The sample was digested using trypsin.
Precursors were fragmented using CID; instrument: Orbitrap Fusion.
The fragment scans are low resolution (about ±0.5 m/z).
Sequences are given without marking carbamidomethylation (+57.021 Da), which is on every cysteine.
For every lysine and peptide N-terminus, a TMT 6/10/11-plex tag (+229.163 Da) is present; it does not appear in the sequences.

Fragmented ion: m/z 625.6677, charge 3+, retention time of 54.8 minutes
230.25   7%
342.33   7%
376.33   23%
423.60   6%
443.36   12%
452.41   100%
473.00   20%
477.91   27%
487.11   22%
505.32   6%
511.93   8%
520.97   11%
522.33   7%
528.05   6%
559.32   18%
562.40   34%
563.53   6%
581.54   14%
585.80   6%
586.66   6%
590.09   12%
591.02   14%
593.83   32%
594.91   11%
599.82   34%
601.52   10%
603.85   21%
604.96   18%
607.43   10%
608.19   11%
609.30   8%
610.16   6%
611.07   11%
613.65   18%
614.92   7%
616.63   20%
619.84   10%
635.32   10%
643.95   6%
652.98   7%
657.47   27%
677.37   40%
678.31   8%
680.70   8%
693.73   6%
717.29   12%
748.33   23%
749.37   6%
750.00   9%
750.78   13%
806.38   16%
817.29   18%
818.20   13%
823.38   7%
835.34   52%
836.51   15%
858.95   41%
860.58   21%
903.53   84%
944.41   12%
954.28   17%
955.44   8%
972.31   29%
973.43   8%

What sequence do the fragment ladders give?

The precursor sits at m/z 625.6677 with charge 3+, so the neutral mass is 1873.981 Da.

y series from the C-terminal end, starting value H2O + H+ (19.018):
y1 376.33: +357.31 = K(+229.16)
y2 505.32: +128.99 = E
y3 562.40: +57.08 = G
y4 677.37: +114.97 = D
y5 806.38: +129.01 = E
y6 903.53: +97.15 = P
Remaining mass between the last y ion and MH+: 971.46 = an unresolved gap

The b ladder begins at 1.007 (a proton) and is read from the N-terminus:
b2 522.33: +521.32 = maybe E + Y, after taking off the terminal +229.16; order not shown
b3 635.32: +112.99 = L/I
b4 748.33: +113.01 = L/I
b5 835.34: +87.01 = S

The complement of y 903.53 lies 137.13 from b 835.34: H

Reading, N- to C-terminus: <gap 521.32>LLSHPEDGEK (unresolved stretches are given as masses). Read L as L or I.

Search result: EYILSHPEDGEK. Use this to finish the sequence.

521.32 Da is [TMT6plex]-EY, whose residues add up to 521.269.
The peptide's calculated mass is 1873.983 Da.

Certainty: 99%
Ions assigned: 376.33 = y(1), 452.41 = y(6)^2+, 477.91 = b(6)-H2O^2+, 505.32 = y(2), 520.97 = y(7)^2+, 522.33 = b(2), 562.40 = y(3), 563.53 = y(3) isotope, 591.02 = b(8)-H2O^2+, 599.82 = b(8)^2+, 607.43 = a(3), 619.84 = precursor-H2O^3+, 635.32 = b(3), 657.47 = b(9)^2+, 677.37 = y(4), 678.31 = y(4) isotope, 748.33 = b(4), 749.37 = b(4) isotope, 806.38 = y(5), 835.34 = b(5), 836.51 = b(5) isotope, 903.53 = y(6)